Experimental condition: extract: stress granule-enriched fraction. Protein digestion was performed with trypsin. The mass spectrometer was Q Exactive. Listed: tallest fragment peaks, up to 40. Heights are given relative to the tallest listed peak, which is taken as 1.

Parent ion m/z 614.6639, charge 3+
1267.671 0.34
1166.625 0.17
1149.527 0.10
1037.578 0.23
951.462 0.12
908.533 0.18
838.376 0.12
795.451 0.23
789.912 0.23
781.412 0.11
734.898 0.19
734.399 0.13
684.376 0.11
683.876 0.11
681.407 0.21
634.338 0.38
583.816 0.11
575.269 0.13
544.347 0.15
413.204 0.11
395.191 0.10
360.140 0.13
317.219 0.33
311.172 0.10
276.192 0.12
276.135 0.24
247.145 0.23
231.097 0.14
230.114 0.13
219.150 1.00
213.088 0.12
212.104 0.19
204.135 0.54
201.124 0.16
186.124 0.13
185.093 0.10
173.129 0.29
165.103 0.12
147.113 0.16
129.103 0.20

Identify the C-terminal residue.
K, that is, lysine.

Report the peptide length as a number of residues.
A total of 16 residues.

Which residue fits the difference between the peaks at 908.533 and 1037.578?
Observed 129.045, residue mass 129.043, matched to glutamate (E).

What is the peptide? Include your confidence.
1) VFQTVTEELNHNILGK (high)

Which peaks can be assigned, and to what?
* 129.10 = y1-H2O
* 147.11 = y1
* 173.13 = TV-CO internal
* 186.12 = y2-H2O
* 201.12 = TV internal
* 204.14 = y2
* 212.10 = QT-H2O internal
* 213.09 = TE-H2O internal
* 219.15 = a2
* 230.11 = QT internal
* 231.10 = TE internal
* 247.15 = b2
* 276.14 = FQ internal
* 317.22 = y3
* 360.14 = TEE internal
* 544.35 = y5
* 583.82 = y10++
* 634.34 = y11++
* 681.41 = y6
* 683.88 = y12++
* 684.38 = y12++ 13C
* 734.40 = y13++
* 734.90 = y13++ 13C
* 789.91 = y14-NH3++
* 795.45 = y7
* 908.53 = y8
* 1037.58 = y9
* 1166.63 = y10
* 1267.67 = y11

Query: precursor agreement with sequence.
Referenced to the computed m/z of 614.6634, the error is +0.8 ppm.

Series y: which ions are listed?
y1, y2, y3, y5, y6, y7, y8, y9, y10, y11, y12 and y13.

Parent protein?
Small ribosomal subunit protein mS23 (FUG_LOCUS55152, A0A4E9DKH5, Gibberella zeae), residues 11 to 26.